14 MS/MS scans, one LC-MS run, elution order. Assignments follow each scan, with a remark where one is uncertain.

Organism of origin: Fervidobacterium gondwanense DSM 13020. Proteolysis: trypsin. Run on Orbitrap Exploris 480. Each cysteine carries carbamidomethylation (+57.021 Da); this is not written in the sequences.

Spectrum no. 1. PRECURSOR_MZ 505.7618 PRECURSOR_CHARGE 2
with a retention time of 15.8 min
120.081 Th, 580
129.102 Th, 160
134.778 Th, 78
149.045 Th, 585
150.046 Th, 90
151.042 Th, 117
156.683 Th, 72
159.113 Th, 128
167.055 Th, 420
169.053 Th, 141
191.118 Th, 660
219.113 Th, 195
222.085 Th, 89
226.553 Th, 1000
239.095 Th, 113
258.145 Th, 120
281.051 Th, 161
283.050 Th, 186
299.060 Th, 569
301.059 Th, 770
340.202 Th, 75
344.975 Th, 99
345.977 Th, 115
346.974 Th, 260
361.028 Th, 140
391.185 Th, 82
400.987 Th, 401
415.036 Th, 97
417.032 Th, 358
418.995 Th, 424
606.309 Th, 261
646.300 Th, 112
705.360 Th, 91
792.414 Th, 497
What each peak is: {"120.08": "immonium F", "129.10": "y1-H2O", "191.12": "a2", "219.11": "b2", "258.15": "y2-H2O", "391.19": "y3", "606.31": "y5", "792.41": "y7"}
Best candidate: AFSVSKDEK (0.90)
Formula: C44H71N11O16
Share of listed intensity explained: 28%
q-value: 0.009

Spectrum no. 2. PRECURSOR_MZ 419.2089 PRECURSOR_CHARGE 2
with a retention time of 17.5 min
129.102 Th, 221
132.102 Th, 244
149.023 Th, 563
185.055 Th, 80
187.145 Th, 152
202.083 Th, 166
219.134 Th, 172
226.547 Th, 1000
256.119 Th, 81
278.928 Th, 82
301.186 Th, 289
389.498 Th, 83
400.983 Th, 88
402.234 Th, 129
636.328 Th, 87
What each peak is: {"129.10": "y1-H2O", "185.06": "b2-NH3", "202.08": "b2", "301.19": "y3", "402.23": "y4", "636.33": "y6"}
Best candidate: SNSFTPGK (0.90)
Formula: C36H56N10O13
Share of listed intensity explained: 28%
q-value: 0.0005

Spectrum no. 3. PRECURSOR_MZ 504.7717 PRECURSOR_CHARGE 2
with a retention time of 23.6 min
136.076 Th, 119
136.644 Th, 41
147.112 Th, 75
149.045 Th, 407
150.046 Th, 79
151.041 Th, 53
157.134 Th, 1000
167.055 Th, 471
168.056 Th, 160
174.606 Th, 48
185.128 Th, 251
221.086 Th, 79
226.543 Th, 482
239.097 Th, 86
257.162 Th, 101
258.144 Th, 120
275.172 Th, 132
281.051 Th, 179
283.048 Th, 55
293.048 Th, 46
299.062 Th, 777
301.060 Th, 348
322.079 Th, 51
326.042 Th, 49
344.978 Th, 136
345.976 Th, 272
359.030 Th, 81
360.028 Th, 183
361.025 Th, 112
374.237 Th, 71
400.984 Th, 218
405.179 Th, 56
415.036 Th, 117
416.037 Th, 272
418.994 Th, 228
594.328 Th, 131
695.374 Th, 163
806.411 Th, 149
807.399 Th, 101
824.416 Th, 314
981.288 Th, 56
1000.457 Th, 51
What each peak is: {"136.08": "immonium Y", "147.11": "y1", "157.13": "a2", "185.13": "b2", "257.16": "y2-H2O", "258.14": "y2-NH3", "275.17": "y2", "374.24": "y3", "594.33": "y5", "695.37": "y6", "806.41": "y7-H2O", "807.40": "y7-NH3", "824.42": "y7"}
Best candidate: AIETGYVQK (0.99)
Formula: C45H73N11O15
Share of listed intensity explained: 34%
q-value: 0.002

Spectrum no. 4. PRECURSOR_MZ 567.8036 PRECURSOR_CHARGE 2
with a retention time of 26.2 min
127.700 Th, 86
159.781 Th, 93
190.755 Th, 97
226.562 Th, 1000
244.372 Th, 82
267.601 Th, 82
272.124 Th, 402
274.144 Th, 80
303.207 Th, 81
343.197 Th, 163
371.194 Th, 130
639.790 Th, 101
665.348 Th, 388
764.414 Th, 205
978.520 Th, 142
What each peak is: {"272.12": "b3", "343.20": "a4", "371.19": "b4", "665.35": "y7", "764.41": "y8", "978.52": "y10"}
Best candidate: VGDVVSVSGSTK (0.90)
Formula: C47H83N13O19
Share of listed intensity explained: 46%
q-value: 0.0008

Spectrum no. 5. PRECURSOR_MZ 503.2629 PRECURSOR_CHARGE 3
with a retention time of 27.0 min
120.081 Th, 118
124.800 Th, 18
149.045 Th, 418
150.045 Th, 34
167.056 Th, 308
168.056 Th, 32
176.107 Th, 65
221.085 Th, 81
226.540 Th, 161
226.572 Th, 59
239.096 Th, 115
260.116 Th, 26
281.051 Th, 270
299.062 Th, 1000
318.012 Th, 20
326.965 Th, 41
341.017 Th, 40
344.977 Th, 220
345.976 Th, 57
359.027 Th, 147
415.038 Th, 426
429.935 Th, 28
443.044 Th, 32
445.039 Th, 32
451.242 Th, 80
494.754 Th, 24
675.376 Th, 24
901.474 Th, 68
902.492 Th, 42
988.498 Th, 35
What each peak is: {"120.08": "immonium F", "451.24": "y8++", "494.75": "y9++", "675.38": "y6", "901.47": "y8", "988.50": "y9"}
Best candidate: FTSALSPEAEKTAR (0.60)

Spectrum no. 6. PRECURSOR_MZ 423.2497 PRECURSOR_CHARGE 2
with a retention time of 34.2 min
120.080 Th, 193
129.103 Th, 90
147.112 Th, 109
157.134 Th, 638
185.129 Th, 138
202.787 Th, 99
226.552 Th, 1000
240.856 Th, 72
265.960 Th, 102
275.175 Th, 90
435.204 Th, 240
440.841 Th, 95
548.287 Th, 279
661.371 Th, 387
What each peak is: {"129.10": "y1-H2O", "147.11": "y1", "157.13": "a2", "185.13": "b2", "275.18": "y3", "435.20": "y4", "548.29": "y5", "661.37": "y6"}
Best candidate: AIILCAGK (0.99)
Formula: C37H68N10O10S
Share of listed intensity explained: 56%
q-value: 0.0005

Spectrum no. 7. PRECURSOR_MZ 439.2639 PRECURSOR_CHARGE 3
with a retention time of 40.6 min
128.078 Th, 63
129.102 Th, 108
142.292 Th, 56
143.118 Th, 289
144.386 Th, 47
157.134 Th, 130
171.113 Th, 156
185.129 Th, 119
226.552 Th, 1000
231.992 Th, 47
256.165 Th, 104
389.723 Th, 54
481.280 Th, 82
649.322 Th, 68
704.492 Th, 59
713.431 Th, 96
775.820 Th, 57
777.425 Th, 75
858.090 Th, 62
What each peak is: {"143.12": "a2", "171.11": "b2", "256.17": "internal ALA", "481.28": "y8++", "649.32": "y5", "713.43": "y6-CH4SO", "777.43": "y6"}
Best candidate: AVALAIKEM[+15.9949]VVR (0.90)
Formula: C58H106N16O16S
Share of listed intensity explained: 33%
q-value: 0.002

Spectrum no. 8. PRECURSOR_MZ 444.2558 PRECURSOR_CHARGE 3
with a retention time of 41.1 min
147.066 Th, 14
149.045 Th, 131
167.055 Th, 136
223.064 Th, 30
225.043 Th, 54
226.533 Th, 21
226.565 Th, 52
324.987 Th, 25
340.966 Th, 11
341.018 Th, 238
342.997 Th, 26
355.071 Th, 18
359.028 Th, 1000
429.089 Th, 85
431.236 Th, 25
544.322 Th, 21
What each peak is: {"431.24": "y4", "544.32": "y5"}
Best candidate: MKDSVIIINAAR (0.60)

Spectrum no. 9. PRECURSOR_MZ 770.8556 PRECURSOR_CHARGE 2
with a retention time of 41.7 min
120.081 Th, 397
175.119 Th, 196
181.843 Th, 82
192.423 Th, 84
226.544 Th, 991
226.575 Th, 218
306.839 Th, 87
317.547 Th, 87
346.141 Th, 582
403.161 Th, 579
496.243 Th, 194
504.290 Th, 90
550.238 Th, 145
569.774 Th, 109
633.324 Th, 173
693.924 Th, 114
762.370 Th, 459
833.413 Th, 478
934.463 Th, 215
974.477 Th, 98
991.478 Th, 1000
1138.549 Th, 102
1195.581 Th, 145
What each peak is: {"120.08": "immonium F", "175.12": "y1", "346.14": "b3", "403.16": "b4", "496.24": "y9++", "504.29": "y4", "550.24": "b5", "569.77": "y10++", "633.32": "y5", "762.37": "y6", "833.41": "y7", "934.46": "y8", "991.48": "y9", "1138.55": "y10", "1195.58": "y11"}
Best candidate: [-17.0265]-QYAGFGTAEESNKR (0.99)
Formula: C66H97N19O24
Share of listed intensity explained: 73%
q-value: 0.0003

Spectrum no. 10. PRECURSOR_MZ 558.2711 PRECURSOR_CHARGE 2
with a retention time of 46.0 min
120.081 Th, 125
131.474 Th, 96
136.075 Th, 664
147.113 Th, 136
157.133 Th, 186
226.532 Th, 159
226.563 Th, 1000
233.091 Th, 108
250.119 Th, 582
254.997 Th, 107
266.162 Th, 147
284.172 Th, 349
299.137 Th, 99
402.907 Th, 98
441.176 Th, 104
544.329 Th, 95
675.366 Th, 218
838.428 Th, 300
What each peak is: {"120.08": "immonium F", "136.08": "immonium Y", "147.11": "y1", "250.12": "a2", "266.16": "y2-H2O", "284.17": "y2", "441.18": "b3", "544.33": "y4", "675.37": "y5", "838.43": "y6"}
Best candidate: NYYMFIHK (0.99)
Formula: C54H74N12O12S
Share of listed intensity explained: 59%
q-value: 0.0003

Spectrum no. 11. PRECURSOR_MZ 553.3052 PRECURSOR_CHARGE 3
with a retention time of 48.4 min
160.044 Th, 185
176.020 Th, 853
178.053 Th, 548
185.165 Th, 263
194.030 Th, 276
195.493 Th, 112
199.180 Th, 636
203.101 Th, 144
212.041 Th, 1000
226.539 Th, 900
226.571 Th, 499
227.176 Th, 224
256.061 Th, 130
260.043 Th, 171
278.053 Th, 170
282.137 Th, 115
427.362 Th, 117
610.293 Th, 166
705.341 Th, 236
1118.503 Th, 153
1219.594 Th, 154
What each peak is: {"199.18": "a2", "227.18": "b2", "610.29": "y11++", "705.34": "y6", "1219.59": "y11"}
Best candidate: IIIVTENGIADEKDK (0.60)

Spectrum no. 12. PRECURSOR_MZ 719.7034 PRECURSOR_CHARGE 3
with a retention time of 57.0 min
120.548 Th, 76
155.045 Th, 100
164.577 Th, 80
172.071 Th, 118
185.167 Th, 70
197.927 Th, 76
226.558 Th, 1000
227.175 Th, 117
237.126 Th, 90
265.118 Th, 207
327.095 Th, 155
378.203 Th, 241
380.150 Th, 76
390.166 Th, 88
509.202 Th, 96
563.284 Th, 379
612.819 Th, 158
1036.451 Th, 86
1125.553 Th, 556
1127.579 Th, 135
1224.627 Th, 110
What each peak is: {"155.05": "b2-NH3", "172.07": "b2", "327.10": "b4-NH3", "378.20": "internal TYL", "563.28": "y11++", "612.82": "y12++", "1125.55": "y11", "1224.63": "y12"}
Best candidate: GNDGVTYLIVPSSHQSLNAGK (0.60)

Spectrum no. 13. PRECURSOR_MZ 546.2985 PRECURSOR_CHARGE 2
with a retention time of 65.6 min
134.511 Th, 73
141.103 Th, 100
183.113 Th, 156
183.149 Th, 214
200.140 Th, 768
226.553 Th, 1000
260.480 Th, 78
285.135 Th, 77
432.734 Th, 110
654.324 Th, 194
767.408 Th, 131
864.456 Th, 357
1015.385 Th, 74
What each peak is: {"200.14": "a2", "432.73": "y7++", "654.32": "y5", "767.41": "y6", "864.46": "y7"}
Best candidate: NLPIGTWYK (0.90)
Formula: C53H78N12O13
Share of listed intensity explained: 47%
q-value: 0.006

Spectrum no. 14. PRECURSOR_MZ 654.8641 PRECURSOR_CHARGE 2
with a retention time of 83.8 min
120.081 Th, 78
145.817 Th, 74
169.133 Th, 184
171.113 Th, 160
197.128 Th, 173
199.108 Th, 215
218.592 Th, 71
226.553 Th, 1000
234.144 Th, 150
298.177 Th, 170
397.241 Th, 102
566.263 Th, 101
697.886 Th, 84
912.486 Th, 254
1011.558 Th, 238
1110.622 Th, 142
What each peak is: {"120.08": "immonium F", "169.13": "internal PV-CO", "171.11": "a2", "197.13": "internal PV", "199.11": "b2", "234.14": "y2", "298.18": "b3", "397.24": "b4", "912.49": "y8", "1011.56": "y9", "1110.62": "y10"}
Best candidate: TPVVGDFFVISK (0.90)
Formula: C63H97N13O17
Share of listed intensity explained: 58%
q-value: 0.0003